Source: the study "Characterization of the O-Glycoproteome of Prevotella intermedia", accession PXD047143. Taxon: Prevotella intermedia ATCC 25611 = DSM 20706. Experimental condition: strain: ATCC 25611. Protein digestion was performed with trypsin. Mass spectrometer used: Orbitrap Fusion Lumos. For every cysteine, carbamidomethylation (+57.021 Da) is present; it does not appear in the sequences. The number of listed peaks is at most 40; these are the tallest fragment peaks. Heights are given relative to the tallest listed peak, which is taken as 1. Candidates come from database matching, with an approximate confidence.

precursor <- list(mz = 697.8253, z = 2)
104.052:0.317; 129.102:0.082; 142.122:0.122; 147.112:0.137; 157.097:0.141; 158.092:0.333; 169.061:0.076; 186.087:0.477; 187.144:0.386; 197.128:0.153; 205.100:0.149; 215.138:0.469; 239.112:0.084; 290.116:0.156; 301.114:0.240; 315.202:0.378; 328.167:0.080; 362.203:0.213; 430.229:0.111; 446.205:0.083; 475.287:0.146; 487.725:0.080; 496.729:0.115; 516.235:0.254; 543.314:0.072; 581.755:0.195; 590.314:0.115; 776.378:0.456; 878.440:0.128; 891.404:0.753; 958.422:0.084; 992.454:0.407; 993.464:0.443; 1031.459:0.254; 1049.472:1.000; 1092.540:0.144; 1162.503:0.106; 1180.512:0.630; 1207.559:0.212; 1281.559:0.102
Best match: LTMGTDGEDLSGAK (0.99)
Formula: C56H95N15O24S; Mass error: -2.5 ppm; Matched intensity: 72%; Backbone bonds with an ion: 10 of 13; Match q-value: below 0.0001; Measured neutral mass: 1393.636 Da
Peak annotations:
104.05 imm. M
129.10 y1-18
147.11 y1
187.14 a2
197.13 b2-18
215.14 b2
290.12 int TMG
328.17 b3-18
362.20 y4
446.21 y9(2+)
475.29 y5
487.73 y10-18(2+)
496.73 y10(2+)
516.24 y11-18(2+)
581.76 y12-18(2+)
590.31 y6
776.38 y8
891.40 y9
992.45 y10
993.46 y10 13C
1031.46 y11-18
1049.47 y11
1162.50 y12-18
1180.51 y12
1281.56 y13
Looks chimeric with: NADVDGNYLDPAK (2+), giving b2 186.09, b3 301.11, y3 315.20, y4 430.23, y5 543.31